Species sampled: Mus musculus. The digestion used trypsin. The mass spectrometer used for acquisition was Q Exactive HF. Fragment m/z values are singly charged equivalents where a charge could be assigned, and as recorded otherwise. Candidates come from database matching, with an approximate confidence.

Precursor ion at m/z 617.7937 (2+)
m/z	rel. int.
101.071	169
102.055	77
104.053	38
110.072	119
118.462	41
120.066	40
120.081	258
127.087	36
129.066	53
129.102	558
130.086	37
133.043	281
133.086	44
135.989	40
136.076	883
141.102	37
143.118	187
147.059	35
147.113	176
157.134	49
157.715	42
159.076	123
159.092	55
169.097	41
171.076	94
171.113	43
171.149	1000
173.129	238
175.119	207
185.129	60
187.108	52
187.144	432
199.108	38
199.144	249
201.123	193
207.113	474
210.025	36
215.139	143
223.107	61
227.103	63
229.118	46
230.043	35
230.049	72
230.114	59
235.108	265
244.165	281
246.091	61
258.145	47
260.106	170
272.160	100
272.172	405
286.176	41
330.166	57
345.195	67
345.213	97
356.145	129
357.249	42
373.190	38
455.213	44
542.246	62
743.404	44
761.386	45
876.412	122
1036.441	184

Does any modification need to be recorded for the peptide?
Affirmative: carbamidomethylation on C3.

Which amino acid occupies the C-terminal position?
Lysine, symbol K.

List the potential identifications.
VVC[Carbamidomethyl]DGMDLTPK
P(correct): 99%

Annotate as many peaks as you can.
104.05 [imm. M]; 129.10 [y(1)-H2O]; 130.09 [y(1)-NH3]; 133.04 [imm. C(cam)]; 147.11 [y(1)]; 171.15 [a(2)]; 199.14 [b(2)]; 244.17 [y(2)]; 330.17 [internal-DLT]; 345.21 [y(3)]; 761.39 [y(7)]; 876.41 [y(8)]; 1036.44 [y(9)]

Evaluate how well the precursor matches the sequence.
Theoretical m/z = 617.7939, thus error = -0.4 ppm.